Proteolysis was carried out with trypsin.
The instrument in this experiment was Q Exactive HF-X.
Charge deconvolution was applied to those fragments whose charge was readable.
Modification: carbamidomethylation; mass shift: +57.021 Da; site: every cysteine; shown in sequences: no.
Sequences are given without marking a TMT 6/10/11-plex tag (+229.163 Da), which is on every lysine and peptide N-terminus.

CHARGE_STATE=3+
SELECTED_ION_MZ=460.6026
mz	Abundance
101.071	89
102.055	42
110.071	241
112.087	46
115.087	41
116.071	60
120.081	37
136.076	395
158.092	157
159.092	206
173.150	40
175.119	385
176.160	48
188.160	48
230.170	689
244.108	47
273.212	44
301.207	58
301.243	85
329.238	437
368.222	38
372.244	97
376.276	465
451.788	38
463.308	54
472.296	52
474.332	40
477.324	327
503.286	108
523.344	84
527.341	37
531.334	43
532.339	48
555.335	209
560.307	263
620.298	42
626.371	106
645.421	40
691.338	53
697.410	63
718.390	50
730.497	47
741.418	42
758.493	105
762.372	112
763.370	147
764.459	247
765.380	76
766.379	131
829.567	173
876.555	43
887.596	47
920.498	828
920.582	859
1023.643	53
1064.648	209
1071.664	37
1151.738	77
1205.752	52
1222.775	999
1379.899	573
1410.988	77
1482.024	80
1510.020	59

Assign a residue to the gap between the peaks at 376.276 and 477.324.
The gap is 101.048, which matches threonine (T), residue mass 101.048.

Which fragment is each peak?
mz,ion
376.28,y1 +K
477.32,y2 +T
697.41,y4 +GY
329.24,b1 +V
555.34,b3 +PE
301.24,a1
527.34,a3
101.07,Q immonium
102.06,E immonium
136.08,Y immonium
230.17,cleaved tag

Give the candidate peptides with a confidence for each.
VPEQGYTK (very high, 98%)

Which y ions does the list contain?
y1, y2 and y4.